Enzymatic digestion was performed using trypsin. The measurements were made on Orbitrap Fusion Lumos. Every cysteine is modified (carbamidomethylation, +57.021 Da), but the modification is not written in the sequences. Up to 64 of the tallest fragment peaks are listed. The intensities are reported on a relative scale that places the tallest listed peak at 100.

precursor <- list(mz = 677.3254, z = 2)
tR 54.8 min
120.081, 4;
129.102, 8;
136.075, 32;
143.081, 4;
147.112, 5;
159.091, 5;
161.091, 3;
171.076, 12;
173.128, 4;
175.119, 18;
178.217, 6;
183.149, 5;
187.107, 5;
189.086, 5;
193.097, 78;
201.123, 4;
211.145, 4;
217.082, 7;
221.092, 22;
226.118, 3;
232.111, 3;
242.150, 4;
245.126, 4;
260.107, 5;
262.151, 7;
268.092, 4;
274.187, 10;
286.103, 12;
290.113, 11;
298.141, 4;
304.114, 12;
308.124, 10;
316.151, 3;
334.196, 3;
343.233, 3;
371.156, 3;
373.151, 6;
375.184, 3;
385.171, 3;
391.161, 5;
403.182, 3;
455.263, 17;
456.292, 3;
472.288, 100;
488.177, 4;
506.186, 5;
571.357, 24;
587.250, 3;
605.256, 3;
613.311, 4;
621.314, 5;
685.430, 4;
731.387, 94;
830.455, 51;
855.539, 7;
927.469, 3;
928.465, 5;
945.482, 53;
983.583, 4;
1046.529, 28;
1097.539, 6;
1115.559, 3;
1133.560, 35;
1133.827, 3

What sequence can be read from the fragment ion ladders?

Converting the precursor at m/z 677.3254 (2+) to neutral mass gives 1352.636 Da.

Stepping through the y ions from the C-terminus, beginning from water plus a proton (19.018):
y1 175.119: +156.101 = R
y2 262.151: +87.032 = S
y4 472.288: +210.137 = perhaps L/I + P (order unknown)
y5 571.357: +99.069 = V
y6 731.387: +160.030 = C(+57.02)
y7 830.455: +99.068 = V
y8 945.482: +115.027 = D
y9 1046.529: +101.047 = T
y10 1133.560: +87.031 = S
Difference between MH+ and the last y ion: 220.08 = perhaps G + Y (order unknown)

Start at 1.007 (a proton) and follow the b series from the N-terminus:
b2 221.092: +220.085 = perhaps G + Y (order unknown)
b3 308.124: +87.032 = S

These singly charged ions give only part of the sequence: [220.085]STDVCV[210.137]SR.

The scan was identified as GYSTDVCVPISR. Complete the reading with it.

220.085: GY, 220.085 by calculation
210.137: PI, 210.137 by calculation
Total: 1352.639 Da calculated, 1352.636 Da from the precursor.

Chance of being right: 0.99
Fragment ions:
175.119	y1
262.151	y2
472.288	y4
571.357	y5
731.387	y6
830.455	y7
945.482	y8
1046.529	y9
1133.560	y10
221.092	b2
308.124	b3
245.126	y2-NH3
455.263	y4-NH3
927.469	y8-H2O
1115.559	y10-H2O
290.113	b3-H2O
391.161	b4-H2O
506.186	b5-H2O
605.256	b6-H2O
193.097	a2
161.091	internal-ST-CO
171.076	internal-ST-H2O
173.128	internal-IS-CO
183.149	internal-PI-CO
189.086	internal-ST
201.123	internal-IS
211.145	internal-PI
217.082	internal-TD
232.111	internal-VC-CO
260.107	internal-VC
286.103	internal-STD-H2O
298.141	internal-TDV-H2O
304.114	internal-STD
316.151	internal-TDV
403.182	internal-STDV
136.075	immonium Y